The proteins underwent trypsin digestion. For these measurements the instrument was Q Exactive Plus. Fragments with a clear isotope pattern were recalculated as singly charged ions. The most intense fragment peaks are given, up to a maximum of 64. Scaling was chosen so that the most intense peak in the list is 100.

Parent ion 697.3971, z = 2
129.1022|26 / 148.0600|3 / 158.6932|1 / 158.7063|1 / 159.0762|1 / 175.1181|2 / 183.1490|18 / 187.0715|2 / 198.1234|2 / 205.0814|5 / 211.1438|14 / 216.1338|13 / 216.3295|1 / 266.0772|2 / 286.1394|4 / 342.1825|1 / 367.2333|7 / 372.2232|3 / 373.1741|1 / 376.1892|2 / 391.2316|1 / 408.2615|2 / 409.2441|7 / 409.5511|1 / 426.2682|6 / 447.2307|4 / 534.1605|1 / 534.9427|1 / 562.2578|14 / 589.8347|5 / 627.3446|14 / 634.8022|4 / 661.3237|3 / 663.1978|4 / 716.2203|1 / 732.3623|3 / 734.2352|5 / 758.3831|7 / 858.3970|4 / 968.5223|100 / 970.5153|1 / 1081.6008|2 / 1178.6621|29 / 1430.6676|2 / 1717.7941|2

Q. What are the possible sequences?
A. SKPIPIMPASPQK [secure, 99%]

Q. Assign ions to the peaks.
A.
372.2232,y3
627.3446,y6
758.3831,y7
968.5223,y9
1081.6008,y10
1178.6621,y11
589.8347,y11^2
216.1338,b2
426.2682,b4
129.1022,y1-H2O
198.1234,b2-H2O
408.2615,b4-H2O
409.2441,b4-NH3
159.0762,internal AS
183.1490,internal PI-CO
211.1438,internal PI
342.1825,internal PIM

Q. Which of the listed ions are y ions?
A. y3, y6, y7, y9, y10 and y11.